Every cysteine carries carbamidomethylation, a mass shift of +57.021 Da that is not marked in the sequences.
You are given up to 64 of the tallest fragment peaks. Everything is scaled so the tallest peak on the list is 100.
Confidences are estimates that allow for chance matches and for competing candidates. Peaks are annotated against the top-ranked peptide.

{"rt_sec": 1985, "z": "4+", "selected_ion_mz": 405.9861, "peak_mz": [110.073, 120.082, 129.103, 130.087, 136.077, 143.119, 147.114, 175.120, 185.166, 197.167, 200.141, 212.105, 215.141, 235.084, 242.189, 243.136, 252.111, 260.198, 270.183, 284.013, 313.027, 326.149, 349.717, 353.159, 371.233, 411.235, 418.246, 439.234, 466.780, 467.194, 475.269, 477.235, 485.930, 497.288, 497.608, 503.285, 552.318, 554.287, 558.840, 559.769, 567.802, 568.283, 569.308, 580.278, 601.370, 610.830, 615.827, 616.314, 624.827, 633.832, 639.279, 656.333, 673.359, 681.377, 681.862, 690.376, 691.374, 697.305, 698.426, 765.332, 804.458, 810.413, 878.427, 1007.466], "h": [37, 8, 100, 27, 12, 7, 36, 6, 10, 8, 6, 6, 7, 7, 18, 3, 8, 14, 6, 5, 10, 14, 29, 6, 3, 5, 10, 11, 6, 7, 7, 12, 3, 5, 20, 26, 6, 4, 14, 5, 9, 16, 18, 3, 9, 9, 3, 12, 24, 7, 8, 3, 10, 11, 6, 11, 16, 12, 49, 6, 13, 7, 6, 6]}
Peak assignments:
- 110.073: imm. H
- 129.103: y1-H2O
- 130.087: y1-NH3
- 147.114: y1
- 212.105: internal-PN
- 215.141: internal-LQ[+0.9840]-CO
- 242.189: b2
- 243.136: internal-LQ[+0.9840]
- 252.111: internal-NH
- 260.198: y2
- 326.149: internal-PNN
- 349.717: y6++
- 353.159: internal-TNH
- 371.233: internal-KLQ[+0.9840]
- 418.246: y7++
- 439.234: internal-PNNL
- 475.269: y8++
- 503.285: y13+++
- 552.318: internal-PNNLL
- 567.802: b10++
- 569.308: y10++
- 601.370: y5
- 616.314: b11-NH3++
- 624.827: b11++
- 633.832: y11++
- 681.862: y12-NH3++
- 690.376: y12++
- 698.426: y6
Match: IKLQ[+0.9840]STNHPNNLLK - near certain, 99%
Precursor error: +9.7 ppm; Intensity explained: 63%; Protein match: Zinc finger and BTB domain-containing protein 39 (ZBTB39, O15060); Protein positions: 5-18; Order not fixed by the main ion series: S5-T6

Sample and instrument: The sample was sourced from Homo sapiens. Digestion protease: trypsin. Fragmentation was carried out by HCD.